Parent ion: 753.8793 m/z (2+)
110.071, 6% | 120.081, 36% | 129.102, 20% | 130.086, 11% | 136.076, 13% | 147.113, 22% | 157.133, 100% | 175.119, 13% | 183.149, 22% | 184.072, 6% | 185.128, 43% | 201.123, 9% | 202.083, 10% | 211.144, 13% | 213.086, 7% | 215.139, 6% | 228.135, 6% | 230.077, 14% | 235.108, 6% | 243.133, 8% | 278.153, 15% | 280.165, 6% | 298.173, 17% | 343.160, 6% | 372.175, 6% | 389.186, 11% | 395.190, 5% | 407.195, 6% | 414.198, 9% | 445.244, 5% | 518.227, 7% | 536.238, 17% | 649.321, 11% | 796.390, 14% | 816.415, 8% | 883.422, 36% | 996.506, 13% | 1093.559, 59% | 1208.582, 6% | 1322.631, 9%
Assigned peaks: Imm-F 120.08; y1-18 129.10; y1-17 130.09; y1 147.11; a2 157.13; int. PL-28 183.15; b2 185.13; int. LS 201.12; int. ND-28 202.08; int. PL 211.14; int. DP 213.09; int. LE-28 215.14; int. LN 228.14; int. ND 230.08; int. SF 235.11; int. LE 243.13; y2 278.15; int. LND 343.16; int. LEE 372.18; y3-18 389.19; y3 407.20; b4 414.20; int. PLSF 445.24; y4-18 518.23; y4 536.24; y5 649.32; y6 796.39; y7 883.42; y8 996.51; y9 1093.56; y10 1208.58; y11 1322.63
Hits:
1) ALNDPLSFLEEMK (confidence 99%)
Modified residues: none | Molecular formula: C67H107N15O22S | Calculated mass: 1505.7436 Da | Mass error: +0.3 ppm | Backbone bonds with an ion: 11 of 12 | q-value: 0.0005 | Neutral mass: 1505.744 Da | Order not shown by the fragments: A1-L2

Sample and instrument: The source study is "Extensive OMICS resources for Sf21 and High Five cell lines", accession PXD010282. The study's record names Spodoptera frugiperda and Trichoplusia ni. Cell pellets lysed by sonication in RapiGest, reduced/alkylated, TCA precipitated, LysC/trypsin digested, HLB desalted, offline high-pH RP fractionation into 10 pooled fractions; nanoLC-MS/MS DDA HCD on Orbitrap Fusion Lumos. Sample conditions: strain: Sf21; material: cells; extract: tryptic peptides, high pH reversed-phase prefractionated; method: MaxQuant Andromeda peak list, HCD FTMS. Digested with trypsin. These are deconvoluted peaks, so an ion of higher charge, the precursor included, can appear at its 1+ m/z.